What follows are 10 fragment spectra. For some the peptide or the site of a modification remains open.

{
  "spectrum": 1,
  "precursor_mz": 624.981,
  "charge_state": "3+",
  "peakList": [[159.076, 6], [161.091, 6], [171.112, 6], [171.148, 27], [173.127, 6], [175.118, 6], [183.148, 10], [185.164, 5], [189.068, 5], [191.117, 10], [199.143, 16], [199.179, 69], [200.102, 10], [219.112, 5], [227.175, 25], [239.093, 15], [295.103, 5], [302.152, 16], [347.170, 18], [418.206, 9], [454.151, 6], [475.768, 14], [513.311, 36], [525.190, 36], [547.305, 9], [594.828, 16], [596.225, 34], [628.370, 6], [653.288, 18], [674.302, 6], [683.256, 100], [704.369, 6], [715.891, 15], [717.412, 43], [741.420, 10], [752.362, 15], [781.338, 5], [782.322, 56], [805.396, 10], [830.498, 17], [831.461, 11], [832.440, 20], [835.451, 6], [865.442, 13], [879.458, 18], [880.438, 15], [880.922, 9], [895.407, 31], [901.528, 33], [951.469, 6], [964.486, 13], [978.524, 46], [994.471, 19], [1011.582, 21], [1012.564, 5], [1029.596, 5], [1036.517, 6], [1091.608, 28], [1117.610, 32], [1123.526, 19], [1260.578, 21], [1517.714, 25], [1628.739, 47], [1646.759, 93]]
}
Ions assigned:
y1	175.118
y3	454.151
y4	525.190
y5	596.225
y6	683.256
y7	782.322
y8	895.407
y9	994.471
y10	1123.526
y11	1260.578
y12^2+	674.302
y14	1517.714
y15	1646.759
y16^2+	880.438
b2	227.175
b8	879.458
b9	978.524
b10	1091.608
y15-H2O	1628.739
a2	199.179
internal-SA	159.076
internal-GL	171.112
Call: LIEGLSHEVIVSAAC(cys)GR - 90%
PTMs: cysteinylation on C15; Elemental formula: C78H133N23O26S2; Monoisotopic mass: 1871.9234 Da; From protein: Protein RCC2 (RCC2, Q9P258); Residues whose order the peaks leave open: G4-L5, C15-G16

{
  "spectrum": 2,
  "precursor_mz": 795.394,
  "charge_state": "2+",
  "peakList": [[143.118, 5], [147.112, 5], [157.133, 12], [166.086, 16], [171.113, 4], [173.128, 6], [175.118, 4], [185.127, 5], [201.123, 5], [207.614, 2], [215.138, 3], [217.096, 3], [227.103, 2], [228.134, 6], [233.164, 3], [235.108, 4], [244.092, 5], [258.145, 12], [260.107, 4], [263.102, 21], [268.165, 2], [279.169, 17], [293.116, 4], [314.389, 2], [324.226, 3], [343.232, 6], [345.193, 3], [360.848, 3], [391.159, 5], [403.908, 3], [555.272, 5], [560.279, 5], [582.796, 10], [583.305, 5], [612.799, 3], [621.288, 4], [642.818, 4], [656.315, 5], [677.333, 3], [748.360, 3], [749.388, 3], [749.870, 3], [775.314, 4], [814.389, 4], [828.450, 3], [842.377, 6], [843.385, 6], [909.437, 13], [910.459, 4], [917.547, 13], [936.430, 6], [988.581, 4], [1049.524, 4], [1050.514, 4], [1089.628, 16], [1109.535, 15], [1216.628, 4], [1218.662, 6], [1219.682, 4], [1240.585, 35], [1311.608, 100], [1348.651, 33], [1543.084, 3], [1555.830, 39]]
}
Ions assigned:
y1	166.086
y2	279.169
b2	263.102
b7	842.377
b10	1109.535
b10^2+	555.272
b11	1240.585
b12	1311.608
b12^2+	656.315
a2	235.108
internal-LG-CO	143.118
internal-AI-CO	157.133
internal-LG	171.113
internal-LS-CO	173.128
internal-AI	185.127
internal-LS	201.123
internal-GMA	260.107
internal-PLG	268.165
b7 M+1	843.385
Call: FDLSQNHPLGMAIF - 70%

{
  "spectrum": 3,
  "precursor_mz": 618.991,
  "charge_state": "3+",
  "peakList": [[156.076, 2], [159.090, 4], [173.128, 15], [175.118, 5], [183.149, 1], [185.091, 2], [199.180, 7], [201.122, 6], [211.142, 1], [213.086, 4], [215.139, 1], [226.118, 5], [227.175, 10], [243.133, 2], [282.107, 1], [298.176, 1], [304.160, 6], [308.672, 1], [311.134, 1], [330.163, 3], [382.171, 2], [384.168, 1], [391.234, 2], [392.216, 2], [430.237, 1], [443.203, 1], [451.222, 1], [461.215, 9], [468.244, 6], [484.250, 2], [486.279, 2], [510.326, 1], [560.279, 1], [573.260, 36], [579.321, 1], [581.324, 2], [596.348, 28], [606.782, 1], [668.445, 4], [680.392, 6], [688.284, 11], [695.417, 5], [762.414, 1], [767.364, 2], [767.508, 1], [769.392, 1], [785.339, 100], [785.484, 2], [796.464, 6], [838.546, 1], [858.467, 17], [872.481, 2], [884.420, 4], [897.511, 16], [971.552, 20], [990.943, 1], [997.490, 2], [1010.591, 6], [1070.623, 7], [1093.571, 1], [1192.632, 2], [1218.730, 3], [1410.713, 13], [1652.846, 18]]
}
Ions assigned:
y1	175.118
y2	304.160
y6	688.284
y7	785.339
y9	997.490
b3	391.234
b5^2+	308.672
b7	858.467
b8	971.552
b8^2+	486.279
b9	1070.623
y5-H2O	573.260
y7-H2O^2+	384.168
internal-LE-CO	215.139
internal-PQ	226.118
internal-LE	243.133
internal-PN(-nh3)S	282.107
internal-PQLE	468.244
internal-PQLEI	581.324
internal-PQLEIV	680.392
Call: YKVPQLEIVPN(-nh3)SAEER - 70%

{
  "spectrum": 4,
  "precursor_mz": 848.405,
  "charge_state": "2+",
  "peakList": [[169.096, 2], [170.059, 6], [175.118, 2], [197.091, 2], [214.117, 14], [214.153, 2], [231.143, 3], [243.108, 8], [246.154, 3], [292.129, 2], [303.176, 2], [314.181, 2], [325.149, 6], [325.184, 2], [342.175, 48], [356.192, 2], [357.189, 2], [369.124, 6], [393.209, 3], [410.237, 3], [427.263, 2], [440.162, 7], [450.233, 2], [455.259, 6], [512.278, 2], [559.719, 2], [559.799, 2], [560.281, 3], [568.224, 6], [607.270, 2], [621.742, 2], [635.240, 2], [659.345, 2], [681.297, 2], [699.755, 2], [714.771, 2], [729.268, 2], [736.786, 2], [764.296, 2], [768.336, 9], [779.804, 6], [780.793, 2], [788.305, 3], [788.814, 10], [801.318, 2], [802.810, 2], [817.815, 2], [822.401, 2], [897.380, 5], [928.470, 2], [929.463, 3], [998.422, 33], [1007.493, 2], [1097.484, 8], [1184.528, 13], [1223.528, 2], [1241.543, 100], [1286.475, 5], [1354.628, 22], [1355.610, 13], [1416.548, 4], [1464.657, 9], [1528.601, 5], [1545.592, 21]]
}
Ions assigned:
y2	369.124
y3	440.162
y4	568.224
y5	681.297
y6	768.336
y7	897.380
y8	998.422
y9	1097.484
y10	1184.528
y11	1241.543
y12	1354.628
b2	214.117
b3	342.175
b4	455.259
b5	512.278
b9	928.470
y11-H2O	1223.528
b2-NH3	197.091
b3-NH3	325.149
a3	314.181
a4	427.263
internal-NQ	243.108
internal-NQI	356.192
Call: VNQIGSVTESLQAC(cys)K - 90%
PTMs: cysteinylation on C14; Elemental formula: C68H118N20O26S2; Monoisotopic mass: 1694.7968 Da; Residues whose order the peaks leave open: V1-N2, C14-K15

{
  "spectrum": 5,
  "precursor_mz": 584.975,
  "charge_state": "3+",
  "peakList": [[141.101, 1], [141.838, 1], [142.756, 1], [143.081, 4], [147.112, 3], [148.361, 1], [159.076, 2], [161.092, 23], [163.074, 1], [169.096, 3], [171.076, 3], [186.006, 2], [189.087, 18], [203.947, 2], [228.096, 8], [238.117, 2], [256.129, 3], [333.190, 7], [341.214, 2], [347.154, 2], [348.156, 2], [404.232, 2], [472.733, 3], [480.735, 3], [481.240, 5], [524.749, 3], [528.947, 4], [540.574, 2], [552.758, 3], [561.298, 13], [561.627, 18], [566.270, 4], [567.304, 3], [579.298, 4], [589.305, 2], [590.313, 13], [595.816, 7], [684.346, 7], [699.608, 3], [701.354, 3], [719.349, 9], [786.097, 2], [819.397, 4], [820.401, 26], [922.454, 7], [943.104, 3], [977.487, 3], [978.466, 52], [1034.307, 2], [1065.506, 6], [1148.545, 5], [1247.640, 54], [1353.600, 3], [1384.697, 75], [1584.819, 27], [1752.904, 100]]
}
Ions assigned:
y3	333.190
y12^2+	567.304
y13^2+	595.816
y14	1247.640
y15	1384.697
y17	1584.819
y17^3+	528.947
y18^3+	561.298
b2	169.096
b3	256.129
y15-NH3^2+	684.346
b3-H2O	238.117
a2	141.101
p-NH3^3+	579.298
p	1752.904
Call: APSIHGGSGGR(me)GVSVSSAR - 35%

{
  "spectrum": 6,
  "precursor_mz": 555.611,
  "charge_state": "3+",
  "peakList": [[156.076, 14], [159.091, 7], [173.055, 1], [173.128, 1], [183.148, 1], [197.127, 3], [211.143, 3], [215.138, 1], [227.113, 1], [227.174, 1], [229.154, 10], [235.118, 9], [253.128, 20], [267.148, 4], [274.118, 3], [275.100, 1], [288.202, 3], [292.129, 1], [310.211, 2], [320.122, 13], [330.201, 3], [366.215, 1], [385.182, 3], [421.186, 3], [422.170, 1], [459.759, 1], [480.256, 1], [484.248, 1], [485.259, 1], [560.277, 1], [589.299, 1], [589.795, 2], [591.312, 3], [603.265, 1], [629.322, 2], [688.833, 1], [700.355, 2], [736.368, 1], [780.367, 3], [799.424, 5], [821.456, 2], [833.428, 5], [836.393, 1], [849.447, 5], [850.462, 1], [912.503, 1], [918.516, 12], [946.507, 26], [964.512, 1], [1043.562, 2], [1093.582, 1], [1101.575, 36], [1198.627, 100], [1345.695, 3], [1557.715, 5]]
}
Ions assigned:
y1	156.076
y2	253.128
y3	366.215
y9	1101.575
y10	1198.627
y11	1345.695
b2	173.055
b3	320.122
y2-H2O	235.118
a3	292.129
internal-LP-CO	183.148
internal-LP	211.143
internal-PPER	480.256
internal-PERPQQ	736.368
Call: GDFFPPERPQQLPH - 99%
PTMs: none; Elemental formula: C77H109N21O21; Monoisotopic mass: 1663.8107 Da; From protein: Heterogeneous nuclear ribonucleoprotein M (HNRNPM, P52272); Residues whose order the peaks leave open: G1-D2, P6-Q11

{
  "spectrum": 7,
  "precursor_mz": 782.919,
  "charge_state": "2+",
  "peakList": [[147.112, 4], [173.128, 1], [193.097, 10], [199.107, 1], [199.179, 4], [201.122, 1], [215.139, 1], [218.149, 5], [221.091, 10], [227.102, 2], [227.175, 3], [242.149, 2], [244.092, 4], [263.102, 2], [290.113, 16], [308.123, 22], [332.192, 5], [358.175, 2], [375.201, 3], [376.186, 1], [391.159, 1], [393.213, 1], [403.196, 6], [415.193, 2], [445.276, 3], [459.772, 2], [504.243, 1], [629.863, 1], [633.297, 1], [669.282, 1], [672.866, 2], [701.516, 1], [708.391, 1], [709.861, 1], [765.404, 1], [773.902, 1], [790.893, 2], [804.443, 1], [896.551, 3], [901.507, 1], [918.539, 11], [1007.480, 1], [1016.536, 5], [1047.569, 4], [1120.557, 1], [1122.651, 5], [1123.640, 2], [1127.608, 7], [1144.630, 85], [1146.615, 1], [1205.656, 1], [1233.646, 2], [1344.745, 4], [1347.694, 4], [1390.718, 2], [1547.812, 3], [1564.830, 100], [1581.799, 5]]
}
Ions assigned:
y1	147.112
y2	218.149
y3	332.192
y4	445.276
y8	896.551
y9	1047.569
y10	1144.630
y12	1344.745
b2	221.091
b3	308.123
b6	669.282
b9	1007.480
b10	1120.557
b11	1233.646
b12	1347.694
y2-NH3	201.122
y10-NH3	1127.608
b3-H2O	290.113
b4-H2O	403.196
a2	193.097
a11	1205.656
p	1564.830
internal-LL-CO	199.179
internal-LL	227.175
internal-IQ	242.149
Call: GYSLPEPIQLLNAK with a sodium ion in place of a proton (+21.982 Da) (unlocalised) - 90%
From protein: Bifunctional ligase/repressor BirA (birA, P06709)

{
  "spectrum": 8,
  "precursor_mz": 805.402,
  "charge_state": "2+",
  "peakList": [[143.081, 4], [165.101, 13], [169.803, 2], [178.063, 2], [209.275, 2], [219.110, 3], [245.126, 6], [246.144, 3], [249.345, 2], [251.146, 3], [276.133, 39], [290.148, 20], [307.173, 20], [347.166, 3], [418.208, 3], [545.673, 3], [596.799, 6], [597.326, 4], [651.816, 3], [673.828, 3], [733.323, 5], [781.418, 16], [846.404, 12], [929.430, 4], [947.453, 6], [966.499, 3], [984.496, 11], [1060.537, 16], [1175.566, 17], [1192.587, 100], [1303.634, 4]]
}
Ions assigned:
y2	246.144
y5	597.326
y7	781.418
y9	966.499
y11	1192.587
y11^2+	596.799
b2	143.081
b3	290.148
b4	418.208
y11-NH3	1175.566
y12-NH3	1303.634
y12-H2O^2+	651.816
b13-H2O^2+	673.828
internal-AF	219.110
internal-FQ	276.133
Call: AAFQPEANPSHLTLN - 99%
PTMs: none; Elemental formula: C71H108N20O23; Monoisotopic mass: 1608.7896 Da; From protein: Palladin (PALLD, Q8WX93); Residues whose order the peaks leave open: P5-E6, A7-N8, P9-S10, H11-T13, L14-N15

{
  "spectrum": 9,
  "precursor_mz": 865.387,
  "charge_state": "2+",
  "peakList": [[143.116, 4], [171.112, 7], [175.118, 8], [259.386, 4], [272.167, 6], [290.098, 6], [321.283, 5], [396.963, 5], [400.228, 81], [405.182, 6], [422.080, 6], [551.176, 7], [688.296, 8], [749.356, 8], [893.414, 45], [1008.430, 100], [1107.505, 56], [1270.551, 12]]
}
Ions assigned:
y1	175.118
y3	400.228
y6	749.356
y8	893.414
y9	1008.430
y10	1107.505
y11	1270.551
b2	171.112
a2	143.116
internal-SDS	290.098
Call: GISDSYVDGSSFDPQR - 99%
PTMs: none; Elemental formula: C73H108N20O29; Monoisotopic mass: 1728.7591 Da; From protein: Serine/arginine repetitive matrix protein 2 (SRRM2, Q9UQ35); Residues whose order the peaks leave open: G1-I2, S3-S5, G9-S10, S11-D13, P14-Q15

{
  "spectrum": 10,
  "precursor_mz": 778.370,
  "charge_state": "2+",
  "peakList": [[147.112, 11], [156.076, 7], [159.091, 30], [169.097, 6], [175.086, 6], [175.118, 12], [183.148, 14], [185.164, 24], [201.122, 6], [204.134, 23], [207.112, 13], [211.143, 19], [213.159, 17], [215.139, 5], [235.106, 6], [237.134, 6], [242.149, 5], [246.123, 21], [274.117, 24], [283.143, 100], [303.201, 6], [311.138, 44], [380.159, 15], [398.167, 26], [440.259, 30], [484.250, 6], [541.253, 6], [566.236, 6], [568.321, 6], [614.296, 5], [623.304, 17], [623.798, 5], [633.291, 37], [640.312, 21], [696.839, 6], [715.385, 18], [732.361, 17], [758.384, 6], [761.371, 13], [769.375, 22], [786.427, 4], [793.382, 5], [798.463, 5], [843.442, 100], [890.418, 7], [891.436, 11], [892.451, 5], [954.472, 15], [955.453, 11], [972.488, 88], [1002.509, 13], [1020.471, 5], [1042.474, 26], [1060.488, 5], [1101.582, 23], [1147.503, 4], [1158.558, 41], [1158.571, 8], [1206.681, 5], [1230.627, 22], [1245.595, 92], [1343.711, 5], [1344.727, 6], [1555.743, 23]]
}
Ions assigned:
y1	147.112
y2	204.134
y3	303.201
y4	440.259
y5	568.321
y6	715.385
y7	786.427
y8	843.442
y9	972.488
y10	1158.571
y11	1245.595
y11^2+	623.304
y12^2+	696.839
b2	311.138
b3	398.167
y9-H2O	954.472
y9-NH3	955.453
y11-H2O^2+	614.296
b3-H2O	380.159
b4-H2O	566.236
a2	283.143
p-H2O^2+	769.375
internal-FS-CO	207.112
internal-FS	235.106
internal-HV	237.134
internal-SW-CO	246.123
internal-SW	274.117
Imm-W	159.091
Call: YFSWEGAFQHVGK - 99%
PTMs: none; Elemental formula: C75H98N18O19; Monoisotopic mass: 1554.7256 Da; From protein: Elongation factor 1-gamma (EEF1G, P26641); Residues whose order the peaks leave open: none

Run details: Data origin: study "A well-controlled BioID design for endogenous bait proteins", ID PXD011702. The sample derives from Homo sapiens. The study develops a BioID proximity-labelling design for endogenous p53 in which a T2A-BirA* module is knocked into the TP53 locus and a base editor converts T2A cleavage into a p53-BirA* fusion, giving isogenic control and bait populations. Endogenous-design samples are compared with forced overexpression of p53-BirA* and parental controls by label-free quantification after doxorubicin treatment, in biological triplicate. HCT116 cells, doxorubicin 1 µM and biotin 50 µM for 24 h, RIPA lysis, streptavidin bead enrichment of biotinylated proteins, on-bead trypsin digestion, label-free LC-MS/MS on Q Exactive (HCD). Digestion of the proteins employed trypsin. Note that the instrument was Q Exactive. Note that fragments of known charge are reported as if singly charged.